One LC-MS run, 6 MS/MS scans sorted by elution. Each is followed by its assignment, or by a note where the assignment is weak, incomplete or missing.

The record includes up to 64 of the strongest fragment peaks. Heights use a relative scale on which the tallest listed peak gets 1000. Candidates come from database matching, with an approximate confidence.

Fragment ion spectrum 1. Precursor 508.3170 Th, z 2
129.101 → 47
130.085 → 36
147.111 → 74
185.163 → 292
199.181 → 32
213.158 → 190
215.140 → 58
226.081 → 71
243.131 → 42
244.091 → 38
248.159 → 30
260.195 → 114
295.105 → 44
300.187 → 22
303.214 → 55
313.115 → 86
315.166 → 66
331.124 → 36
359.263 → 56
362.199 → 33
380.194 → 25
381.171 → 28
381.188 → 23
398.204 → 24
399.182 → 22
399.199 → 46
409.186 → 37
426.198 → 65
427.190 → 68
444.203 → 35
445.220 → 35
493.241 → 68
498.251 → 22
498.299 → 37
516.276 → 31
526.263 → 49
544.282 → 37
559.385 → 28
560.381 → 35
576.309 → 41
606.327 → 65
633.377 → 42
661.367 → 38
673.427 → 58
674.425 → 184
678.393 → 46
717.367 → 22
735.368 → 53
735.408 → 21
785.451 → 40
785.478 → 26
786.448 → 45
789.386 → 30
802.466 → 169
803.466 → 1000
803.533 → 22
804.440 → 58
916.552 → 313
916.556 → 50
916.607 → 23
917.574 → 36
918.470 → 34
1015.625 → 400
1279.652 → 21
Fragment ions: 147.111 y(1) +K; 260.195 y(2) +L; 359.263 y(3) +V; 559.385 y(5) +SL; 673.427 y(6) +N; 802.466 y(7) +E; 213.158 b(2) +VL; 129.101 y(1)-H2O; 130.085 y(1)-NH3; 785.451 y(7)-NH3; 185.163 a(2); 300.187 int. SLV; 313.115 int. ENS-H2O; 315.166 int. NSL; 331.124 int. ENS; 444.203 int. LENS; 674.425 y(6) isotope; 786.448 y(7)-NH3 isotope; 803.466 y(7) isotope
Candidate: VLENSLVLK as its M+1 isotope
Estimated confidence: probable, 85%
Other contenders: anything else (unlikely, 15%)

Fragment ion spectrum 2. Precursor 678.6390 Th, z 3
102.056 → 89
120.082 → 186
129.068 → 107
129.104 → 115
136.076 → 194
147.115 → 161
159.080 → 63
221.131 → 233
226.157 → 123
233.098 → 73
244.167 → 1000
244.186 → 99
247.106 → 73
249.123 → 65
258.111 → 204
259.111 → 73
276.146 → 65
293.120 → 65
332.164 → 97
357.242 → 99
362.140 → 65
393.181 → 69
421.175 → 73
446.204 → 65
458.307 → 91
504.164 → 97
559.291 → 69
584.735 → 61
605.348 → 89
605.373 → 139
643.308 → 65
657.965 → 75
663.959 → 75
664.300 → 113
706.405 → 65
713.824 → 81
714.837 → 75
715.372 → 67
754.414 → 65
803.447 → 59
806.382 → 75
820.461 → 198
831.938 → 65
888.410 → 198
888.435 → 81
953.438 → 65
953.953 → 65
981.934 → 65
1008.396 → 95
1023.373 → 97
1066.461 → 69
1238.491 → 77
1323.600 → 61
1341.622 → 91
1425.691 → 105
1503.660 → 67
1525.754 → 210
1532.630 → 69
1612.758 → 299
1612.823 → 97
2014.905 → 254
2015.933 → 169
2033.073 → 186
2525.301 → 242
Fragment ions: no assignments
Candidate: unknown

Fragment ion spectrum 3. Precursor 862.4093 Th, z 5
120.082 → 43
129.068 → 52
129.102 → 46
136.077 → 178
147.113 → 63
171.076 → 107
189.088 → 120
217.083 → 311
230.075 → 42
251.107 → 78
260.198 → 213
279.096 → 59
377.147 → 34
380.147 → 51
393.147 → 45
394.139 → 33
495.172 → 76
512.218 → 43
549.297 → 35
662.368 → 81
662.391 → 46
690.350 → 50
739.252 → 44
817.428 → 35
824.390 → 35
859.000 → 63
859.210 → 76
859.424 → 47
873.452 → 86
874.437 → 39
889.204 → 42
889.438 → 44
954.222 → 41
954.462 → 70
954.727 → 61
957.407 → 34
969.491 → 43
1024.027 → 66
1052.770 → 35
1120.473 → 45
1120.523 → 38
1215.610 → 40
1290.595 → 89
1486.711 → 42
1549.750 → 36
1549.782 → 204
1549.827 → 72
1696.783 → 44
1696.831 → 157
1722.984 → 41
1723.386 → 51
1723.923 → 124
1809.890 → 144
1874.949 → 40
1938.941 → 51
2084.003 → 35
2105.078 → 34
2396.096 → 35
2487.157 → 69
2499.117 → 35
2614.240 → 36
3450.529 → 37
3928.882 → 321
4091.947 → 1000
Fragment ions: 147.113 y(1) +K; 260.198 y(2) +I; 549.297 y(5) +SSD; 662.368 y(6) +L; 874.437 y(8) +PD; 690.350 y(12)^2+; 1549.782 y(14) +GL; 1696.831 y(15) +M(ox); 1809.890 y(16) +L; 969.491 y(17)^2+ +Q; 2487.157 y(22); 3928.882 y(34); 4091.947 y(35) +Y; 217.083 b(2) +TD; 380.147 b(3) +Y; 495.172 b(4) +D; 2499.117 b(21); 129.102 y(1)-H2O; 739.252 b(6)-NH3; 189.088 a(2); 859.000 precursor-NH3^5+; 279.096 int. DY; 377.147 int. DNF; 120.082 Imm-F; 136.077 Imm-Y
Candidate: TDYDNFLM(ox)AHLINEKDGETFQLM(ox)GLYGREPDLSSDIK
Estimated confidence: probable, 90%

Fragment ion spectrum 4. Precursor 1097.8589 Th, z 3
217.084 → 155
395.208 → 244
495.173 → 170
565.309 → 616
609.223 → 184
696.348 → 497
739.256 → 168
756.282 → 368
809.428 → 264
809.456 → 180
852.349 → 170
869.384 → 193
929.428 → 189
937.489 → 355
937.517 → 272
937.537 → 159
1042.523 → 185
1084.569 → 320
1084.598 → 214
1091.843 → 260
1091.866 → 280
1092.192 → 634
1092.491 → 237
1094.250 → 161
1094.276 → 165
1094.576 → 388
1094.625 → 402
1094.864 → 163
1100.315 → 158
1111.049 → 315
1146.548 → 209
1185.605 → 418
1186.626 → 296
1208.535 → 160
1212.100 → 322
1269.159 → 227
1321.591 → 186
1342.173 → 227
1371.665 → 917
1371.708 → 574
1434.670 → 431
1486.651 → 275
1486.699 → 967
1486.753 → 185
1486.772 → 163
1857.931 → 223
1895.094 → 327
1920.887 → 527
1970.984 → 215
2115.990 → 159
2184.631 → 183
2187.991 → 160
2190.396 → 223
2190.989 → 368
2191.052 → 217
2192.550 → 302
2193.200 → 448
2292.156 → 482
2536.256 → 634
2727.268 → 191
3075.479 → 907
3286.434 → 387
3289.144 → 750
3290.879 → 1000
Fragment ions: 395.208 y(3) +YGR; 565.309 y(5) +GL; 696.348 y(6) +M; 809.428 y(7) +L; 937.489 y(8) +Q; 1084.569 y(9) +F; 1185.605 y(10) +T; 1371.665 y(12) +GE; 1486.699 y(13) +D; 929.428 y(16)^2+ +NEK; 1970.984 y(17) +I; 1042.523 y(18)^2+ +L; 1111.049 y(19)^2+ +H; 2292.156 y(20) +A; 1212.100 y(21)^2+ +M; 2536.256 y(22) +L; 1342.173 y(23)^2+ +F; 3075.479 y(26) +YDN; 217.084 b(2) +TD; 495.173 b(4) +YD; 609.223 b(5) +N; 756.282 b(6) +F; 869.384 b(7) +L; 1321.591 b(11); 1434.670 b(12) +I; 1920.887 b(16); 2727.268 b(23); 739.256 b(6)-NH3; 852.349 b(7)-NH3; 2190.989 b(19)-NH3; 1091.843 precursor-H2O^3+; 1092.192 precursor-NH3^3+
Candidate: TDYDNFLMAHLINEKDGETFQLMGLYGR
Estimated confidence: confident, 99%

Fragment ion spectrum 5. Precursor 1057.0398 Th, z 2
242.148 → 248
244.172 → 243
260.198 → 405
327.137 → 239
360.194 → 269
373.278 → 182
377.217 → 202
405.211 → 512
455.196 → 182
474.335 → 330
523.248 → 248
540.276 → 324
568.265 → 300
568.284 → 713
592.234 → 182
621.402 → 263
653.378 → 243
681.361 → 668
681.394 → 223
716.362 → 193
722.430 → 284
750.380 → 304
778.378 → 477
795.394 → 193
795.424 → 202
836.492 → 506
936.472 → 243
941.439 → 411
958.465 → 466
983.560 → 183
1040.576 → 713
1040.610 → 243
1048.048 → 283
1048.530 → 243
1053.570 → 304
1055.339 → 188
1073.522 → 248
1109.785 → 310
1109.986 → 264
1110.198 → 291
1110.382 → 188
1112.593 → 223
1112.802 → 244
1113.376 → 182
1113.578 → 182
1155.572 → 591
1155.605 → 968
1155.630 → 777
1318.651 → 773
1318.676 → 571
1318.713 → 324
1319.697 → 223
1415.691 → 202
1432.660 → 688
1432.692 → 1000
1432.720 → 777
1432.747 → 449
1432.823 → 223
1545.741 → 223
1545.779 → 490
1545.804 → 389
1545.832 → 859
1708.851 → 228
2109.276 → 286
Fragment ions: 260.198 y(2) +LK; 373.278 y(3) +I; 474.335 y(4) +T; 621.402 y(5) +F; 722.430 y(6) +T; 836.492 y(7) +N; 983.560 y(8) +F; 1040.576 y(9) +G; 1155.605 y(10) +D; 1318.676 y(11) +Y; 1432.720 y(12) +N; 1545.804 y(13) +L; 1708.851 y(14) +Y; 936.472 y(15)^2+ +Y; 242.148 b(3) +AGI; 405.211 b(4) +Y; 568.284 b(5) +Y; 681.361 b(6) +L; 795.394 b(7) +N; 958.465 b(8) +Y; 1415.691 y(12)-NH3; 778.378 b(7)-NH3; 941.439 b(8)-NH3; 377.217 a(4); 1048.048 precursor-H2O^2+; 1048.530 precursor-NH3^2+; 327.137 int. YY
Candidate: AGIYYLNYDGFNTFTILK
Estimated confidence: confident, 99%

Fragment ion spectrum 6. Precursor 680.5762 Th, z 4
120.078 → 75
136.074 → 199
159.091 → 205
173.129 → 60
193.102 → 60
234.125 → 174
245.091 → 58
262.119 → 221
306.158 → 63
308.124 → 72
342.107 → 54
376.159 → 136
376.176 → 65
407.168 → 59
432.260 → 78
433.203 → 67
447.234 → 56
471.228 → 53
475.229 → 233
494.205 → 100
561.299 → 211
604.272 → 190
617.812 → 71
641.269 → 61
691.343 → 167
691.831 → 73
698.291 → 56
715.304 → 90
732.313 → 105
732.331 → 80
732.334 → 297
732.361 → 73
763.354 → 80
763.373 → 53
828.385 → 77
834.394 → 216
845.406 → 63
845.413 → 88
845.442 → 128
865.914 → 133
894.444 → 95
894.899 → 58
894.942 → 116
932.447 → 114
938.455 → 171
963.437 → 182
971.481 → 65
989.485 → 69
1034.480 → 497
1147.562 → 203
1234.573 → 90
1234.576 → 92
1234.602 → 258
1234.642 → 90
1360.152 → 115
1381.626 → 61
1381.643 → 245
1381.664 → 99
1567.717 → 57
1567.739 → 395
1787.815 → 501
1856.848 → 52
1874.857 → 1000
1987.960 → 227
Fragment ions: 432.260 y(3) +REK; 561.299 y(4) +E; 763.354 y(6) +SD; 834.394 y(7) +A; 963.437 y(8) +E; 1034.480 y(9) +A; 1147.562 y(10) +I; 1234.602 y(11) +S; 1381.664 y(12) +F; 691.343 y(12)^2+; 1567.739 y(13) +W; 865.914 y(14)^2+ +Y; 1787.815 y(15) +G; 1874.857 y(16) +S; 1987.960 y(17) +I; 262.119 b(2) +NF; 376.159 b(3) +N; 475.229 b(4) +V; 604.272 b(5) +E; 732.331 b(6) +Q; 845.413 b(7) +I; 932.447 b(8) +S; 989.485 b(9) +G; 1856.848 y(16)-H2O; 245.091 b(2)-NH3; 715.304 b(6)-NH3; 828.385 b(7)-NH3; 234.125 a(2); 447.234 a(4); 308.124 int. SGY; 407.168 int. GYW; 494.205 int. SGYW; 120.078 Imm-F; 136.074 Imm-Y; 159.091 Imm-W
Candidate: NFNVEQISGYWFSIAEASDEREK
Estimated confidence: confident, 99%

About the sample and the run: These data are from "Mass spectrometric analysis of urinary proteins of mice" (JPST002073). Sample species: Mus musculus. The study identifies urinary proteins that rise when proximal tubular endocytic uptake via megalin is lost. Urine from conditional megalin knockout mice was compared with control mice, and urine from cilastatin-treated C57BL/6J mice with vehicle-treated mice, with four mice per group and two injections per sample. Proteins were digested with trypsin. Instrument: TripleTOF 5600.